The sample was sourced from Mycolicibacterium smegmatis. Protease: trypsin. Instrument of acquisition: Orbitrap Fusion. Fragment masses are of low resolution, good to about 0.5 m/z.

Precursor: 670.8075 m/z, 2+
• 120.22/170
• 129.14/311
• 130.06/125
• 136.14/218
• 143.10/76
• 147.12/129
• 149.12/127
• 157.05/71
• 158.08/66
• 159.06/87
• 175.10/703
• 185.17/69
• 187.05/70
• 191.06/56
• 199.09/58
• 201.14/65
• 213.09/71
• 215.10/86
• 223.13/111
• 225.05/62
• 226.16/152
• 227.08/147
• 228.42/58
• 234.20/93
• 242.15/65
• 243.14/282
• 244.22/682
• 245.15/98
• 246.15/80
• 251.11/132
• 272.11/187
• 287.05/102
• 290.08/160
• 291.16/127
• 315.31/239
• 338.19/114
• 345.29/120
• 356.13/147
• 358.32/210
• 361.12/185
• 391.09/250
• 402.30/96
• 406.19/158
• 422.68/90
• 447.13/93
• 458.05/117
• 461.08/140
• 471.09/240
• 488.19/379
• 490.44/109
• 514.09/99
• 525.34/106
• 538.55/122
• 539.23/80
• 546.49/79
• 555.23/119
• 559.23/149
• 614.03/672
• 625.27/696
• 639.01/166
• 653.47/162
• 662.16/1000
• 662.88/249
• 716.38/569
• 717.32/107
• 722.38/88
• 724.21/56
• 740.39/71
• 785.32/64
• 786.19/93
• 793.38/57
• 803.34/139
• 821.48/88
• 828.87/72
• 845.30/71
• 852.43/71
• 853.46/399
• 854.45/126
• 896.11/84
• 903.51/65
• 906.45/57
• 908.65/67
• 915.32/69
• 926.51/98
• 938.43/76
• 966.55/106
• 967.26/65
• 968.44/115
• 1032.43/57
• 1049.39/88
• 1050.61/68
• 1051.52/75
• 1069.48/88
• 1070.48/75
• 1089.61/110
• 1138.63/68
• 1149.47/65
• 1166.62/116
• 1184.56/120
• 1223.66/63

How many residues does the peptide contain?
A total of 11 residues.

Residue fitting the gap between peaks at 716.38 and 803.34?
Gap of 86.96 observed, consistent with residue mass 87.03 for serine (S).

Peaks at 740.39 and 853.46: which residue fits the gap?
The gap is 113.07, which matches leucine or isoleucine (L/I), residue mass 113.08.

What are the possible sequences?
RDTDIDSYAER
How sure: almost certain, 99%

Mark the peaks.
prec-H2O²⁺ 662.16, y1 175.10, y5 625.27, a2 244.22, b6 716.38, y7 853.46, b4 488.19, a1 129.14, b4-NH3 471.09, imm Y 136.14, b2 272.11, b3-NH3 356.13, b7 803.34, y7 M+1 854.45, y10 1184.56, y8 968.44, b6 M+1 717.32, y9 1069.48, a8 938.43, y9-H2O 1051.52, y9 M+1 1070.48, y1-H2O 157.05, y6 740.39, b10-NH3 1149.47, b7-H2O 785.32

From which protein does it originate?
Amidohydrolase 3 (MSMEG_0263, A0QP40), residues 165 to 175.

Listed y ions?
y1, y5, y6, y7, y8, y9 and y10.

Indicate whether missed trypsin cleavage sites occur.
Cleavage did not occur after R1; the total is 1.